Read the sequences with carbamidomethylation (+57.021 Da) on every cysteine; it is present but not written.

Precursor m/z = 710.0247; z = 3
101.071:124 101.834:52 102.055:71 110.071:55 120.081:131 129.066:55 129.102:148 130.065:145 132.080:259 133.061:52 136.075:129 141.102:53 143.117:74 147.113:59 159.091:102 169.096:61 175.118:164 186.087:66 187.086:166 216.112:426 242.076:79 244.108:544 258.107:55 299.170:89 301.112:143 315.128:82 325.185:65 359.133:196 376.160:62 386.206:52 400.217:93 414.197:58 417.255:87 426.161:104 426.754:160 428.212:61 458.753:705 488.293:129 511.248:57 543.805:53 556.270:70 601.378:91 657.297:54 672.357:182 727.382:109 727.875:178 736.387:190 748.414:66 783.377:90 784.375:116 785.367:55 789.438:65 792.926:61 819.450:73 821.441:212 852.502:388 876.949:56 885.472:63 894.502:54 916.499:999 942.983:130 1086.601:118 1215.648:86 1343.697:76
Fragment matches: 101.071 imm. Q; 102.055 imm. E; 129.066 internal GA; 141.102 internal PA-CO; 159.091 imm. W; 169.096 internal PA; 175.118 y1; 186.087 internal QG; 216.112 a2; 244.108 b2; 258.107 internal GAE; 299.170 internal QGI; 301.112 internal DQG; 315.128 internal GAEG; 359.133 b3; 414.197 internal DQGI; 417.255 y4; 426.754 y9-CH4SO^2+; 458.753 y9^2+; 488.293 y5; 543.805 y11^2+; 601.378 y6; 657.297 b6; 672.357 y14^2+; 727.382 y15-H2O^2+; 727.875 y15-NH3^2+; 736.387 y15^2+; 748.414 y7; 785.367 b7; 789.438 y17-CH4SO^2+; 792.926 y16^2+; 819.450 y8; 821.441 y17^2+; 852.502 y9-CH4SO; 876.949 y18-NH3^2+; 885.472 y18^2+; 916.499 y9; 942.983 y19^2+; 1086.601 y11; 1215.648 y12; 1343.697 y14
Top candidate: GWDQGIQGAEGIPAM[+15.9949]LAGGKR
Confidence in the match: 99%
Calculated mass: 2127.0531 Da | Precursor error: -0.4 ppm | Share of listed intensity explained: 75% | Backbone bonds with an ion: 15 of 20 | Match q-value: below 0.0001 | Order not shown by the fragments: G1-W2, G8-A9, G11-I12, G18-K20

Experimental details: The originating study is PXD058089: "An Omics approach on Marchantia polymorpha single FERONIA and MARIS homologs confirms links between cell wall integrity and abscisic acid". This one is from Marchantia polymorpha. Sample conditions: run type: fraction series; material: thallus with rhizoids; pooled conditions: Tak-1, Tak-2, Mpfer-1, Mpmri-1; extract: strong cation exchange fractionation; fraction: SCX fraction 8. Digestion was done with trypsin. The spectra come from Q Exactive Plus, and fragmentation was by HCD.